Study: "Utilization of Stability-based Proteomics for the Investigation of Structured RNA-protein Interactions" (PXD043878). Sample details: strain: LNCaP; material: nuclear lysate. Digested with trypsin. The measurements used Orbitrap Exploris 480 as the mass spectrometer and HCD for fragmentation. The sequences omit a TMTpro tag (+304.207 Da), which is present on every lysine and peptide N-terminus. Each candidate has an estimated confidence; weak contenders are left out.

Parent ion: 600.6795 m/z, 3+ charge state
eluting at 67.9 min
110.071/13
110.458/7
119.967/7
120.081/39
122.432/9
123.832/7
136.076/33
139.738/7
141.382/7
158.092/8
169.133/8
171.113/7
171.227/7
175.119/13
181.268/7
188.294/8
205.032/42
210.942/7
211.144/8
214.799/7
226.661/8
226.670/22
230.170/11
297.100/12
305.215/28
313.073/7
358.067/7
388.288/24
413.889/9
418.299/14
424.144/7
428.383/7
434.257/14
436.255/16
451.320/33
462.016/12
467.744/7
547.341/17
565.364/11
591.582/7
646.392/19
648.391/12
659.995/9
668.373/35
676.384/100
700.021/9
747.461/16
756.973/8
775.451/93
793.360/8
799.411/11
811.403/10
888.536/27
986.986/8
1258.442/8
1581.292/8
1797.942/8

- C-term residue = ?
  Lysine, symbol K.

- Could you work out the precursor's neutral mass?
  The m/z less the proton mass (1.00728), all multiplied by 3, is 1799.017 Da.

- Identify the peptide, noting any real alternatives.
  1. ELEVLLMCNK, probability 99%

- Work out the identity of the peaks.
  305.215 = cleaved tag, 434.257 = b1, 451.320 = y1, 547.341 = b2, 565.364 = y2, 648.391 = a3, 668.373 = y3, 676.384 = b3, 747.461 = a4, 775.451 = b4, 799.411 = y4, 888.536 = b5